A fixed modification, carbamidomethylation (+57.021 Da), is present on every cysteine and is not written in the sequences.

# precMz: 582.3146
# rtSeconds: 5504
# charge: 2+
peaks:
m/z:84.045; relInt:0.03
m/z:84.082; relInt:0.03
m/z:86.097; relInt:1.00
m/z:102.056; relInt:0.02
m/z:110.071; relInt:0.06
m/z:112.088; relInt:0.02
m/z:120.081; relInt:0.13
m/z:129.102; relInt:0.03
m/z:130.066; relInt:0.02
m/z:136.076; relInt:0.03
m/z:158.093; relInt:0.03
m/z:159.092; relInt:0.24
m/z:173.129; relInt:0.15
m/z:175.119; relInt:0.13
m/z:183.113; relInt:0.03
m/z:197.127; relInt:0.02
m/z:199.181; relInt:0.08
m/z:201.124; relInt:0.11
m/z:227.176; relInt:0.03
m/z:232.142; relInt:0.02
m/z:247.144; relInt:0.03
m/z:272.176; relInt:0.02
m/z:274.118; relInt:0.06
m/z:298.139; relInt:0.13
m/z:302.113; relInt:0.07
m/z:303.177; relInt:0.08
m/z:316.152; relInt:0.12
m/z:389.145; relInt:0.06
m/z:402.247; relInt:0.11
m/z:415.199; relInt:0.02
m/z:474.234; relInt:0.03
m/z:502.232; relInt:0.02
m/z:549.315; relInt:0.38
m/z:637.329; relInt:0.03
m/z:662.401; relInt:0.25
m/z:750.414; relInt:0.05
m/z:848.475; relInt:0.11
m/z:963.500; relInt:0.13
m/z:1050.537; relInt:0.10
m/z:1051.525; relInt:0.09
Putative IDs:
  LSDWLFVAGR, probability 99%
Modified residues: none
Chemical formula: C55H82N14O14
Error: +1.0 ppm
Intensity explained: 87%
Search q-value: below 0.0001
Protein's organism: Paracoccus denitrificans
Measured neutral mass: 1162.615 Da
What each peak is: 175.12 [y1] | 232.14 [y2] | 303.18 [y3] | 402.25 [y4] | 549.32 [y5] | 662.40 [y6] | 848.48 [y7] | 963.50 [y8] | 1050.54 [y9] | 201.12 [b2] | 316.15 [b3] | 502.23 [b4] | 158.09 [y1-17] | 183.11 [b2-18] | 298.14 [b3-18] | 173.13 [a2] | 474.23 [a4] | 247.14 [int. FV] | 274.12 [int. DW-28] | 302.11 [int. DW] | 389.15 [int. SDW] | 415.20 [int. DWL] | 86.10 [L/I immonium] | 112.09 [R-17 immonium] | 120.08 [F immonium] | 159.09 [W immonium]

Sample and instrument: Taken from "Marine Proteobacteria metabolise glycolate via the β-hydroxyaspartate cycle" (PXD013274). Derived from Paracoccus denitrificans PD1222. Conditions of this sample: strain: PD1222; material: cells; time: mid-exponential phase; extract: SDS lysate, tryptic peptides (SP3). Digestion was done with trypsin. Tandem mass spectra were obtained on Q Exactive.